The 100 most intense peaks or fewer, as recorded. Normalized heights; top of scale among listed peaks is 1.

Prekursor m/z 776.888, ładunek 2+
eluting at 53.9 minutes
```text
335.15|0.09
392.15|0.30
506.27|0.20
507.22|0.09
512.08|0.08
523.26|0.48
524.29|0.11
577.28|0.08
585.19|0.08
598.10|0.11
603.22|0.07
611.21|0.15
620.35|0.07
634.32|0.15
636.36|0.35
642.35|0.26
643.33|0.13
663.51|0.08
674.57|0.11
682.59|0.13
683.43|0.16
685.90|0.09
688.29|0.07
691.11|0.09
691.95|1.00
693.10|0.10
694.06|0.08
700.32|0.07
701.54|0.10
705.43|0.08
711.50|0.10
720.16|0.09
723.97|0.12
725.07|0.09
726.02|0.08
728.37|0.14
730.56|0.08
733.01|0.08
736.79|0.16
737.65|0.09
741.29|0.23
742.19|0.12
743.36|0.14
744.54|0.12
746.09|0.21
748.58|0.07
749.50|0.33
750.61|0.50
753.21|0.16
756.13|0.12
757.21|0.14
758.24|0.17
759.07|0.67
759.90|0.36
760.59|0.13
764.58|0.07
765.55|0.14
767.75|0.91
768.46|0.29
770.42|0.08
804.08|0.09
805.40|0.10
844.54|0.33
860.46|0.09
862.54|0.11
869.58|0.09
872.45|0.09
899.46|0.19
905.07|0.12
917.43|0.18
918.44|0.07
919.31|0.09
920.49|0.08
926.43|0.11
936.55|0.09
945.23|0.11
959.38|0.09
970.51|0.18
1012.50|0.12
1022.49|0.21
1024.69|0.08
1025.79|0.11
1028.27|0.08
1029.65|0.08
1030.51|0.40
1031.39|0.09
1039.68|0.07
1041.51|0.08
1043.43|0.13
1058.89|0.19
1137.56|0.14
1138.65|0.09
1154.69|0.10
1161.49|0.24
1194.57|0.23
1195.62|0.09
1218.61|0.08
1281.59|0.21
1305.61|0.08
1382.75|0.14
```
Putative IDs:
1. AVTSGDC(cam)LLIMGSTK	99%
Formula: C64H113N17O23S2
Explained intensity: 39%
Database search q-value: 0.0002
Precursor neutral mass: 1551.761 Da
Fragment annotation:
y3	335.15
y4	392.15
y5	523.26
y5 13C	524.29
y6	636.36
y13++	691.95
y7	749.50
p-H2O++	767.75
y8	862.54
b9-H2O	899.46
b9	917.43
b9 13C	918.44
b10-H2O	1012.50
y9	1022.49
b10	1030.51
b10 13C	1031.39
y10	1137.56
y10 13C	1138.65
b11	1161.49
y11	1194.57
y11 13C	1195.62
b12	1218.61
y12	1281.59
b13	1305.61
y13	1382.75

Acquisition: The peptides come from proteins digested with trypsin. The peptide ions were fragmented by CID. Fragments were measured at unit resolution, so match them within 0.5 m/z.